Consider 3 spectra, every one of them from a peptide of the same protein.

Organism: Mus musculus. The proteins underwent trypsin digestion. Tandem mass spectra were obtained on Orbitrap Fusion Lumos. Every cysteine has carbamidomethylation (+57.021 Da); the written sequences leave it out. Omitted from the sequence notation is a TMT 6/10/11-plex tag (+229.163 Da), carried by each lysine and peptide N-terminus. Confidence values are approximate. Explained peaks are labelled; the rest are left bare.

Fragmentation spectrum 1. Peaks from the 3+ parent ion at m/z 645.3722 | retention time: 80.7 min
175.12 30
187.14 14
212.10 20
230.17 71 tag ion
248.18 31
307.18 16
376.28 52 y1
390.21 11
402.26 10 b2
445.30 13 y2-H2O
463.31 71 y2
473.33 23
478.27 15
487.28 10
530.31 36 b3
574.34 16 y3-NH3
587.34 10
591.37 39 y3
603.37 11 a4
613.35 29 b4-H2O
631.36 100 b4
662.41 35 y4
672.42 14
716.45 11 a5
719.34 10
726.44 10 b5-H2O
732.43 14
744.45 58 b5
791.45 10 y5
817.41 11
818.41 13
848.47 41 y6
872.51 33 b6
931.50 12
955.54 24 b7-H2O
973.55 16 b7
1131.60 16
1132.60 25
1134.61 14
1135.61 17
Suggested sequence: ATQTLQTLGEAQSK
Estimated probability: 99%

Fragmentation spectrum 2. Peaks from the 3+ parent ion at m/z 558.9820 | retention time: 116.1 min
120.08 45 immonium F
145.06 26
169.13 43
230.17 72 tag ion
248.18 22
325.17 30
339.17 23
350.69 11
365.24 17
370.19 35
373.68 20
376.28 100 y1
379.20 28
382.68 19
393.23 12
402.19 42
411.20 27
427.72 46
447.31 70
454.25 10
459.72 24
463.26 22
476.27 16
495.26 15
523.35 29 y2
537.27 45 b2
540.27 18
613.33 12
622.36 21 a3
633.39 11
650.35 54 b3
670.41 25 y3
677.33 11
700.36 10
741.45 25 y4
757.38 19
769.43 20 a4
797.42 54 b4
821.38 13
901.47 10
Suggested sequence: FCLFHAFFK
Estimated probability: 99%

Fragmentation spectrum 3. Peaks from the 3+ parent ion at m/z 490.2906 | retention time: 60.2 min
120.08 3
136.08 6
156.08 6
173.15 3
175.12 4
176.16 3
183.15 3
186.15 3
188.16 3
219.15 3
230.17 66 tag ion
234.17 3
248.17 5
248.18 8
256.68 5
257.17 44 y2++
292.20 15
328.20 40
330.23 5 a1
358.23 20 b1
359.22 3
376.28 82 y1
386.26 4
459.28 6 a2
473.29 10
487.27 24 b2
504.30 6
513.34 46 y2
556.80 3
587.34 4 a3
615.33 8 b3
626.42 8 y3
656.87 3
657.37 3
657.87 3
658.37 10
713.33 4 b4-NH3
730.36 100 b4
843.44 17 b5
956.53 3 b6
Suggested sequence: QEQDLLHK
Estimated probability: 99%

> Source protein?
Myb-binding protein 1A (Mybbp1a, Q7TPV4).

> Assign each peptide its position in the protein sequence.
FCLFHAFFK (476-484), QEQDLLHK (867-874), ATQTLQTLGEAQSK (1060-1073).

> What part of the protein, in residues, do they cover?
31 out of 1344 residues (2%).